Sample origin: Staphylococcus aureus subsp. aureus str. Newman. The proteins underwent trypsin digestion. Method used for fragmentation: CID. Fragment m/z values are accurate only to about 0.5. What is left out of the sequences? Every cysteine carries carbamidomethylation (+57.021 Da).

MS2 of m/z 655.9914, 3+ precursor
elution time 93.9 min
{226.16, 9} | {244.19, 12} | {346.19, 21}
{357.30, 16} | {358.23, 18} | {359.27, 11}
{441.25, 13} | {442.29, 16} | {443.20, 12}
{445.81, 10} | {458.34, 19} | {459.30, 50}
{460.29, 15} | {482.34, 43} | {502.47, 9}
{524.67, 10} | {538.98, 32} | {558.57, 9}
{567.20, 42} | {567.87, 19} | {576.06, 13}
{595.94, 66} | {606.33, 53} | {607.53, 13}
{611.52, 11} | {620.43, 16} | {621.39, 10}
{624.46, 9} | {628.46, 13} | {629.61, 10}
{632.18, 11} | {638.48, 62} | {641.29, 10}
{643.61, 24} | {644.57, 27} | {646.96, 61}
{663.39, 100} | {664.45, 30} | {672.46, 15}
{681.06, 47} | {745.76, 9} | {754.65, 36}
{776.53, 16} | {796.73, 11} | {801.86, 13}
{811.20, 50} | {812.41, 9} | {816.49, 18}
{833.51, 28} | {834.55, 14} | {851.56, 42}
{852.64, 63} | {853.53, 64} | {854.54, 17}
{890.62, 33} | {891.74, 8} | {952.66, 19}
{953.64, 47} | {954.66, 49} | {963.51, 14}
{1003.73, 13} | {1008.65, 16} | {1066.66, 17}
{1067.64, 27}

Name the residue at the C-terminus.
Arginine [R].

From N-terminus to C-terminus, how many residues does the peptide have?
18 amino acid residues.

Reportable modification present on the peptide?
Yes. Modification list: oxidation on M8.

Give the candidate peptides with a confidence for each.
NFRDDPAM(+15.99)IGGIGFLNGR
Probability: 0.99
Close rivals: n/a

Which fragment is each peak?
244.19 (b2-H2O), 346.19 (y3), 441.25 (y4-H2O), 442.29 (y4-NH3), 445.81 (y9 2+), 459.30 (y4), 460.29 (y4 iso1), 482.34 (b8 2+), 502.47 (y10 2+), 538.98 (b9 2+), 567.20 (b10 2+), 576.06 (y11 2+), 595.94 (b11 2+), 606.33 (y5), 611.52 (y12 2+), 663.39 (y6), 664.45 (y6 iso1), 681.06 (b13 2+), 754.65 (b14 2+), 776.53 (y7), 811.20 (b15 2+), 816.49 (b7 or y8-NH3), 833.51 (y8), 834.55 (y8 iso1), 890.62 (y9), 891.74 (y9 iso1), 963.51 (b8), 1003.73 (y10)

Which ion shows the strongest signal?
The signal at m/z 663.39 is annotated y6: the last 6 residues (GFLNGR), charge 1+.

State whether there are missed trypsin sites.
Uncut after R3; total 1.

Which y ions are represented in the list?
y3, y4, y5, y6, y7, y8, y9, y10, y11 and y12.

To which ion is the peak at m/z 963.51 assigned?
m/z 963.51 is b8: the first 8 residues (NFRDDPAM), charge 1+.